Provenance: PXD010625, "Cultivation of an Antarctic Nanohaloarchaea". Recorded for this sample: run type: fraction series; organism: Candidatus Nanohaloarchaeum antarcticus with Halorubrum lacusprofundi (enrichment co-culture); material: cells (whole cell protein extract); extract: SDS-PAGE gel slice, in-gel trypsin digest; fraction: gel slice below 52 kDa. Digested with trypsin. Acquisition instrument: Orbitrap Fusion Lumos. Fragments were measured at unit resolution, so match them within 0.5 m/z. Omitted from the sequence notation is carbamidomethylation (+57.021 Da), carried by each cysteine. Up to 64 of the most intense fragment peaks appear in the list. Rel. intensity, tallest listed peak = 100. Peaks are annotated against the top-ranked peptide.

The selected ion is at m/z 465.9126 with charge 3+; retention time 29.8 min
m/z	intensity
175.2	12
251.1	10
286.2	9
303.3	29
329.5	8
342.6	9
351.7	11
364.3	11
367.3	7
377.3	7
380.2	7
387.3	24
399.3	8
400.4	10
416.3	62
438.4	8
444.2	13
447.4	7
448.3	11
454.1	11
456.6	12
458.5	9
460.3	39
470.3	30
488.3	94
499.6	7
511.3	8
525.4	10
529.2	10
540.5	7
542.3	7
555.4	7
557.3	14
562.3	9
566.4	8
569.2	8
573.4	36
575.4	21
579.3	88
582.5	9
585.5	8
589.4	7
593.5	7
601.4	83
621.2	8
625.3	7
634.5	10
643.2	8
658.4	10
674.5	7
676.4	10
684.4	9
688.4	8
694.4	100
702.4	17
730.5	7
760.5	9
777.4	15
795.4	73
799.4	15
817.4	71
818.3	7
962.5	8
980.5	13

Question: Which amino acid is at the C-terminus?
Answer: Arginine, R.

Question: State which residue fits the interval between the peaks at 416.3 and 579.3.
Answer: They sit 163.0 apart, and that matches tyrosine (Y) (residue mass 163.1).

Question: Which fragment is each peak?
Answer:
* 175.2 = y_1
* 303.3 = y_2
* 416.3 = y_3
* 579.3 = y_4
* 694.4 = y_5
* 795.4 = y_6
* 387.3 = b_3
* 488.3 = b_4
* 601.4 = b_5
* 702.4 = b_6
* 351.7 = b_6^2
* 817.4 = b_7
* 980.5 = b_8
* 286.2 = y_2-NH3
* 399.3 = y_3-NH3
* 562.3 = y_4-NH3
* 676.4 = y_5-H2O
* 777.4 = y_6-H2O
* 470.3 = b_4-H2O
* 684.4 = b_6-H2O
* 799.4 = b_7-H2O
* 400.4 = b_7-H2O^2
* 962.5 = b_8-H2O
* 818.3 = b_7 iso1

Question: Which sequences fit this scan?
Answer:
- RTETLTDYLQR	confident, 99%

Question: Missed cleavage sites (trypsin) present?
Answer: n = 1; after R1.

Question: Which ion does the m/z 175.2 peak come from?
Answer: The identity of the m/z 175.2 peak is y_1: the last residue (R), charge 1+.

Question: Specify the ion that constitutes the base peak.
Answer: The m/z 694.4 peak is y_5, meaning the last 5 residues (DYLQR), charge 1+.

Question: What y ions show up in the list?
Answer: y1, y2, y3, y4, y5 and y6.